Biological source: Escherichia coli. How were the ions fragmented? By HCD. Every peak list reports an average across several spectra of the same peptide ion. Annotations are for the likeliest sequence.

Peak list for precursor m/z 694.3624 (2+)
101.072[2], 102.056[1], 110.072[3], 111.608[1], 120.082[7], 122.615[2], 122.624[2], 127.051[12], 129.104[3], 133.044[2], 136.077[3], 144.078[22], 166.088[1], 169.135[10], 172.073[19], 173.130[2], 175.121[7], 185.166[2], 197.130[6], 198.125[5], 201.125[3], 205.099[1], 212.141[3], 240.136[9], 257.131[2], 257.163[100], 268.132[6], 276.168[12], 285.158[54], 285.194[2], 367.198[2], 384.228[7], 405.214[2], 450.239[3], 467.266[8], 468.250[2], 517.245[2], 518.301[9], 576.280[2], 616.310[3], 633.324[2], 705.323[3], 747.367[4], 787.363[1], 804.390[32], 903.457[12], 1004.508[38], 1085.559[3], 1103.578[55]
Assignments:
| m/z | ion |
|---|---|
| 175.121 | y1 |
| 276.168 | y2 |
| 405.214 | y3 |
| 518.301 | y4 |
| 633.324 | y5 |
| 747.367 | y6 |
| 804.390 | y7 |
| 903.457 | y8 |
| 1004.508 | y9 |
| 1103.578 | y10 |
| 172.073 | b1 |
| 285.158 | b2 |
| 384.228 | b3 |
| 787.363 | y7-NH3 |
| 1085.559 | y10-H2O |
| 268.132 | b2-NH3 |
| 367.198 | b3-NH3 |
| 467.266 | b4-H2O |
| 468.250 | b4-NH3 |
| 144.078 | a1 |
| 257.163 | a2 |
| 173.130 | internal VT-CO |
| 201.125 | internal VT |
| 102.056 | immonium E |
Best candidate: (+57.02)-NIVTVGNDIETR - 99%
Modified residues: carbamidomethylation on the N-terminus; Formula: C57H98N18O22; Cleavages seen: 11 of 11; Organism: Escherichia coli